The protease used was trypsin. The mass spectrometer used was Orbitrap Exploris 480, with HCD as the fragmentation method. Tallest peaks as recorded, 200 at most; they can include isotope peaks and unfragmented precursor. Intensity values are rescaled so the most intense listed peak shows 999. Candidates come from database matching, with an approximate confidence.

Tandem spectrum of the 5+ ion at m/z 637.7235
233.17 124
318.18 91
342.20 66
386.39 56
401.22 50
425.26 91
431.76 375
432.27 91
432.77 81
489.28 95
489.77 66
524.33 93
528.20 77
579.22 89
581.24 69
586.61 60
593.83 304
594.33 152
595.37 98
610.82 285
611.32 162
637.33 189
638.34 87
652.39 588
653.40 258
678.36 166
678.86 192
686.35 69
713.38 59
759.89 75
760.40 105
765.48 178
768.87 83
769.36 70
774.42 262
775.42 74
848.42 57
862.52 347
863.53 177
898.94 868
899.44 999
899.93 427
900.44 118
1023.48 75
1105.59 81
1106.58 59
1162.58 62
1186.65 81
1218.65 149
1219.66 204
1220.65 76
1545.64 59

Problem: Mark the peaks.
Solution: 425.26 = y3 +HLR, 524.33 = y4 +V, 595.37 = y5 +A, 652.39 = y6 +G, 765.48 = y7 +L, 862.52 = y8 +P, 431.76 = y8^2, 489.28 = y9^2 +D, 610.82 = y12^2 +GGE, 774.42 = b6, 1105.59 = b9 +PAY, 1218.65 = b10 +L, 678.36 = b11^2 +H, 759.89 = b12^2 +Y, 898.94 = b14^2 +YD, 318.18 = y6-NH3^2, 686.35 = y14-NH3^2, 233.17 = a2, 579.22 = int. HYYD, 432.27 = y8^2 13C, 432.77 = y8^2 13C2, 611.32 = y12^2 13C, 653.40 = y6 13C, 678.86 = b11^2 13C, 760.40 = b12^2 13C, 863.53 = y8 13C, 899.44 = b14^2 13C, 1219.66 = b10 13C

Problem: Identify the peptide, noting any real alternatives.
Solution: FILREDPAYLHYYDPAGGEDPLGAVHLR [99%]

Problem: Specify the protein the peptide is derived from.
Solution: Pleckstrin (Plek, Q9JHK5), residues 266 to 293.

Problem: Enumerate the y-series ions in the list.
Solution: y3, y4, y5, y6, y7, y8, y9 and y12.

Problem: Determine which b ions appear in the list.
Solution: b6, b9, b10, b11, b12 and b14.